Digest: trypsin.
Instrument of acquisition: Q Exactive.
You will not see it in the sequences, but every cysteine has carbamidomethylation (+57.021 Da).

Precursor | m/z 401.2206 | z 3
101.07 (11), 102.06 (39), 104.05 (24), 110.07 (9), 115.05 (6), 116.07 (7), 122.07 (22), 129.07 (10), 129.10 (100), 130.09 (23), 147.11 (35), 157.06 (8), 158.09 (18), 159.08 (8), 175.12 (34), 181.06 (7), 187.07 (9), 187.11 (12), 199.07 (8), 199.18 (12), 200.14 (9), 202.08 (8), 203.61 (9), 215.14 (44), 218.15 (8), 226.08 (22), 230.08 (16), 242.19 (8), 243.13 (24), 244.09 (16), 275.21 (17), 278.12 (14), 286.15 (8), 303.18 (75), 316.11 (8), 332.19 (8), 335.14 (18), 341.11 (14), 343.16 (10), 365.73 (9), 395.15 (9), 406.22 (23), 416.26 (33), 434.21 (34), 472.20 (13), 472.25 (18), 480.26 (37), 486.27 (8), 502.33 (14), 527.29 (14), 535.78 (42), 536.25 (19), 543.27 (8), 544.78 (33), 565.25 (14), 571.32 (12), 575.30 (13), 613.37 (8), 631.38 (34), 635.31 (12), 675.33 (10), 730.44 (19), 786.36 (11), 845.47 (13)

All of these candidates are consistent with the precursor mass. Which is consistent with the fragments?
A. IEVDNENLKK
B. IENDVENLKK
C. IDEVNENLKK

Which one? B, IENDVENLKK. Series b and y, matched ions: 7 for A, 11 for B and 5 for C.

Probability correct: 99%
Labelled peaks: 129.10: y(1)-H2O; 215.14: a(2); 535.78: y(9)-H2O++; 102.06: Imm-E; 480.26: y(8)++; 147.11: y(1); 631.38: y(5); 544.78: y(9)++; 243.13: b(2); 130.09: y(1)-NH3; 730.44: y(6); 275.21: y(2); 502.33: y(4); 845.47: y(7); 472.20: b(4); 343.16: VEN internal; 365.73: y(6)++; 613.37: y(5)-H2O